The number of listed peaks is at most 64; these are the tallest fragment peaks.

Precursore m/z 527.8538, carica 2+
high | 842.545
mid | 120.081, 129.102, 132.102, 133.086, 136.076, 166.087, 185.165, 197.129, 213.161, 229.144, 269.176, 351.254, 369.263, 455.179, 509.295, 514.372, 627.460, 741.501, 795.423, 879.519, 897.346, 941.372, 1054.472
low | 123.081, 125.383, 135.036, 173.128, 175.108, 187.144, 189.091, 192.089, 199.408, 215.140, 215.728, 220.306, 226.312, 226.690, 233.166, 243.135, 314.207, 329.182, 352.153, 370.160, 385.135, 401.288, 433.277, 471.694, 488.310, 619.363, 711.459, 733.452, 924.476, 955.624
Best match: VITNILLRI
Match confidence: 99%
Also possible: none in contention
Elemental formula: C49H91N13O12
Calculated mass: 1053.6910 Da
Matched intensity: 35%
Bond coverage: 7 of 8
Protein's organism: Homo sapiens
Order not fixed by the main ion series: L7-R8
Identified fragments: 132.102 (y1), 401.288 (y3), 514.372 (y4), 627.460 (y5), 741.501 (y6), 842.545 (y7), 955.624 (y8), 213.161 (b2), 314.207 (b3), 185.165 (a2), 329.182 (internal ITN)

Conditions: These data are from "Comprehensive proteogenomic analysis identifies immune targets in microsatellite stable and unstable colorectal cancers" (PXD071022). Species of origin: Homo sapiens. Conditions of this sample: material: primary tumor tissue (colon); clinical group: colorectal adenocarcinoma; extract: HLA class I peptides (W6/32 immunoprecipitation). Proteolytic digestion was not part of the sample preparation. MS/MS acquired on Orbitrap Ascend.